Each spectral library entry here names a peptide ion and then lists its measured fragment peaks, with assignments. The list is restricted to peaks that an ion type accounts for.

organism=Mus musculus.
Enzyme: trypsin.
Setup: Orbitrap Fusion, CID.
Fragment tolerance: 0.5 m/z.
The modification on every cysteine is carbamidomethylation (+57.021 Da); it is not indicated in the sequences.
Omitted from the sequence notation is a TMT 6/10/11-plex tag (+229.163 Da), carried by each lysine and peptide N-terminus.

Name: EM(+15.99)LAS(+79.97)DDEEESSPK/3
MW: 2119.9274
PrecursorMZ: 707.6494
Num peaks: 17
376.45 9 y1
473.28 100 y2
474.45 13 y2 13C
560.27 20 y3
624.41 8 b9-H3PO4^2+ or y9-NH3^2+
647.33 12 y4
673.34 17 b9^2+
674.94 46 parent-H3PO4^3+
688.71 26 b10-H3PO4^2+
690.50 14 b4
691.63 8 b4 13C
737.89 25 b10^2+
772.29 16 b11-H2O^2+
776.41 7 y5
781.30 10 b11^2+
815.80 49 b12-H2O^2+
1216.39 6 b8
Chance of being right: 99%